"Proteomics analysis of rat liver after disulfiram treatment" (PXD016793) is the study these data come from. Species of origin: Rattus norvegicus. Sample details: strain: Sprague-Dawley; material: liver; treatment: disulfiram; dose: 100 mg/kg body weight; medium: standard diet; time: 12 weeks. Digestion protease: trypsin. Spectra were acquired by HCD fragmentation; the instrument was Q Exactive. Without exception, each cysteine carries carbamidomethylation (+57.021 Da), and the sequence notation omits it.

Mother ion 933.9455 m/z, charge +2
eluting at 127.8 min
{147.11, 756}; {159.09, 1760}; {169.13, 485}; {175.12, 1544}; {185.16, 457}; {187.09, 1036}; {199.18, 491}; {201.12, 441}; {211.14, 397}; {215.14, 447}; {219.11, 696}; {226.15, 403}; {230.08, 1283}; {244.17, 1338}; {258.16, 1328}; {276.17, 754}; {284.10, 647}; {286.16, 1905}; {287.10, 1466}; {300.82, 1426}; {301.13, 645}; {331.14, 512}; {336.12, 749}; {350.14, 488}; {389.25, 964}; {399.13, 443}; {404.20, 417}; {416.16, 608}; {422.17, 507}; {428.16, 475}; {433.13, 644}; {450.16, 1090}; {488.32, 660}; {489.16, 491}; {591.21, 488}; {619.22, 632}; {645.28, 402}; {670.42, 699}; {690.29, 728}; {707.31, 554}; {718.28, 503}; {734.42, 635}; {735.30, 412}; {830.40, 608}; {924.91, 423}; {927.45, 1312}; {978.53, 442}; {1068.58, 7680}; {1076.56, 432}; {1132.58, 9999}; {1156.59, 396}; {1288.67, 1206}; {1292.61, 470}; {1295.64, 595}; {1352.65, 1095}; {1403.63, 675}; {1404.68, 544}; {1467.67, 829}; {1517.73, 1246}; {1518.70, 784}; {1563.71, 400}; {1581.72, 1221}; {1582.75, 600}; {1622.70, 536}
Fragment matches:
y9+ 1132.58
y9-CH4SO+ 1068.58
b2+ 286.16
W immonium 159.09
y1+ 175.12
int NDG 287.10
a2+ 258.16
y13-CH4SO+ 1517.73
y13+ 1581.72
y11-CH4SO+ 1288.67
y11+ 1352.65
int NDGY 450.16
y3+ 389.25
y12+ 1467.67
y2+ 276.17
int DGY 336.12
y6-CH4SO+ 670.42
y4+ 488.32
y6+ 734.42
y10+ 1295.64
a6+ 707.31
b6-NH3+ 718.28
b6+ 735.30
y13-H2O+ 1563.71
Candidate peptides:
  VWNDGYPWDM[Oxidation]VVITR [99%]
Modifications: oxidation on M10
Molecular formula: C86H123N21O24S
Calculated mass: 1865.8771 Da
Precursor mass error: -0.3 ppm
Intensity explained: 61%
Backbone bonds with an ion: 10 of 14
Protein match: Flavin-containing monooxygenase 3 (Fmo3, Q9EQ76)
Protein positions: 224-238
Species: Rattus norvegicus
Neutral mass: 1865.876 Da
Order not fixed by the main ion series: V1-W2, P7-D9, M10-V11